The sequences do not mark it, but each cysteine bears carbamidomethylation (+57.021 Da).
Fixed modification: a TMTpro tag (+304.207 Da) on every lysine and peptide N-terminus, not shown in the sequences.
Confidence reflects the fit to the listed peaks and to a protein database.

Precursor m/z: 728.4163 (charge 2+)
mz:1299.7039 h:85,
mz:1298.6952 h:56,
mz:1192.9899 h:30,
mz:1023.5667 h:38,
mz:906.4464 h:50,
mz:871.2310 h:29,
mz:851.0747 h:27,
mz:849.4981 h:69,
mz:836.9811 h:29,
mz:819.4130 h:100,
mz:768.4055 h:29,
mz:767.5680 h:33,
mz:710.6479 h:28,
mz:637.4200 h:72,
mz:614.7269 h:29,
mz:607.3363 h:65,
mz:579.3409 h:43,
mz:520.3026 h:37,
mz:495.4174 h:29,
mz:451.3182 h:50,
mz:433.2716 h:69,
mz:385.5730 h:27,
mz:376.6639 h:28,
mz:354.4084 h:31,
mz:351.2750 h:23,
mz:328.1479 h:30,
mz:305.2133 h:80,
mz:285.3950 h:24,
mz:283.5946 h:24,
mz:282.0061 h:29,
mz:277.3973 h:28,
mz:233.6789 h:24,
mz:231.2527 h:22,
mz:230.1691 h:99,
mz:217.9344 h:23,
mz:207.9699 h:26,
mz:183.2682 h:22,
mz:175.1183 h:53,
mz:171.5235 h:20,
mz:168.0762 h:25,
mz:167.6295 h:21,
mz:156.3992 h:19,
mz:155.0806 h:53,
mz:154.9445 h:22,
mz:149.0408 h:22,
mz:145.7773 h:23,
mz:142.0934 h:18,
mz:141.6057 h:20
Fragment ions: 451.3182 (y1 +K), 637.4200 (y3 +SV), 849.4981 (y5 +PD), 1023.5667 (y7 +SS), 433.2716 (b1 +Q), 520.3026 (b2 +S), 607.3363 (b3 +S), 819.4130 (b5 +PD), 906.4464 (b6 +S), 579.3409 (a3), 305.2133 (tag ion)
Candidate peptides:
#1 QSSPDSVK, probability 98%
Modifications: only the fixed ones
Monoisotopic mass: 1454.8226 Da
Precursor error: -3.1 ppm
Bond coverage: 6 of 7
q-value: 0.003
Order not fixed by the main ion series: P4-D5

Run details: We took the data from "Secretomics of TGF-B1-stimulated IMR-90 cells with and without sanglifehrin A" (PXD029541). The sample comes from Homo sapiens. Sample conditions: strain: IMR-90; material: lung fibroblast culture supernatant (secretome); method: TMT multiplexed, Orbitrap Fusion Lumos; extract: tryptic peptides. The protein sample was treated with trypsin for digestion.